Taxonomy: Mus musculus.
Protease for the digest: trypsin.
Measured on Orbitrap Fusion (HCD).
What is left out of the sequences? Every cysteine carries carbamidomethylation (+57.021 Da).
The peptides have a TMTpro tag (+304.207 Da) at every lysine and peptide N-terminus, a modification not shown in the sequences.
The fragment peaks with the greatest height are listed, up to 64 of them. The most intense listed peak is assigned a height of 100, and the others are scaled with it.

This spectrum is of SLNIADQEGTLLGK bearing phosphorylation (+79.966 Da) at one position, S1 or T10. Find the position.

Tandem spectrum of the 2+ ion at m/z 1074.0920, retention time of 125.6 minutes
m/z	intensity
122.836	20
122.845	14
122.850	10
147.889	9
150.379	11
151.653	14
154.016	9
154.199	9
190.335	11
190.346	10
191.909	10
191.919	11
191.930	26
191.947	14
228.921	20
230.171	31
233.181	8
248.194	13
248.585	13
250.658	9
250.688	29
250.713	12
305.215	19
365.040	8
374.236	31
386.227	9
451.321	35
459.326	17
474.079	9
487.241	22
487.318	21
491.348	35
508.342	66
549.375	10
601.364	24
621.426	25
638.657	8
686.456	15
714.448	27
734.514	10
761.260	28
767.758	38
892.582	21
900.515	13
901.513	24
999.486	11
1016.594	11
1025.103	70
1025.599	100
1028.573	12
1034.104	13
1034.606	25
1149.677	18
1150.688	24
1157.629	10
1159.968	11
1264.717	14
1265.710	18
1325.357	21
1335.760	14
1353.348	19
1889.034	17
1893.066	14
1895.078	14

S1 carries the modification: S[+79.9663]LNIADQEGTLLGK. ion(s): y6 at 892.582, y8 at 1149.677 and y10 at 1335.760 | fits: S1 | does not fit: T10.

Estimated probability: 99%
Assigned peaks: 451.321 -> y1 | 508.342 -> y2 | 621.426 -> y3 | 734.514 -> y4 | 892.582 -> y6 | 1149.677 -> y8 | 1264.717 -> y9 | 1335.760 -> y10 | 487.318 -> b2-H3PO4 | 601.364 -> b3-H3PO4 | 714.448 -> b4-H3PO4 | 900.515 -> b6-H3PO4 | 1028.573 -> b7-H3PO4 | 1157.629 -> b8-H3PO4 | 1025.103 -> precursor-H3PO4 2+ | 305.215 -> tag ion | 1025.599 -> precursor-H3PO4 2+ M+1 | 1150.688 -> y8 M+1 | 1265.710 -> y9 M+1